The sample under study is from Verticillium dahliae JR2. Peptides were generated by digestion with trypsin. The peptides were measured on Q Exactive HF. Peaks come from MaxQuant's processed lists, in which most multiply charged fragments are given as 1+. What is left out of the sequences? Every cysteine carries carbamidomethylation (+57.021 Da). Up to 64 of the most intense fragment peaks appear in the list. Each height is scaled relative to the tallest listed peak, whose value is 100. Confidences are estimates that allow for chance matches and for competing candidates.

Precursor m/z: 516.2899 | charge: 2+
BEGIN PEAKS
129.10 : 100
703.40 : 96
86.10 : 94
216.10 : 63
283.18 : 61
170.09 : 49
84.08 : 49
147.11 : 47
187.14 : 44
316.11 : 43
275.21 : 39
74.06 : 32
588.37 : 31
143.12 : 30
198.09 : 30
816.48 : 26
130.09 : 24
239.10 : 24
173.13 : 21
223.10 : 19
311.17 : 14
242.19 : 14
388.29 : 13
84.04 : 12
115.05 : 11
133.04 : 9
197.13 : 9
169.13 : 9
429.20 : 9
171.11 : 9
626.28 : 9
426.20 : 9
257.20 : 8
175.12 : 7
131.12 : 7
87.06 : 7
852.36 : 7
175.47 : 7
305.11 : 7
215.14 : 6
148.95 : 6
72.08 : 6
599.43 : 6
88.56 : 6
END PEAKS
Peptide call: GGTLDAEIKK (99%)
Modifications: none
Molecular formula: C44H78N12O16
Calculated mass: 1030.5659 Da
Error: -0.6 ppm
Intensity explained: 74%
Cleavages seen: 7 of 9
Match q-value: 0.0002
From protein: CENP-V/GFA domain-containing protein (BJF96_g9300, A0A2J8DU20)
Order not shown by the fragments: A6-E7
Labelled peaks:
| m/z | ion |
|---|---|
| 74.06 | imm. T |
| 84.04 | imm. E-H2O |
| 84.08 | imm. K-NH3 |
| 86.10 | imm. L/I |
| 87.06 | a2 |
| 115.05 | b2 |
| 129.10 | y1-H2O |
| 130.09 | y1-NH3 |
| 147.11 | y1 |
| 187.14 | internal TL-CO |
| 197.13 | internal TL-H2O |
| 198.09 | b3-H2O |
| 215.14 | internal TL |
| 216.10 | b3 |
| 242.19 | internal IK |
| 257.20 | y2-H2O |
| 275.21 | y2 |
| 311.17 | b4-H2O |
| 316.11 | internal DAE |
| 388.29 | y3 |
| 426.20 | b5-H2O |
| 429.20 | internal LDAE |
| 588.37 | y5 |
| 626.28 | b7-H2O |
| 703.40 | y6 |
| 816.48 | y7 |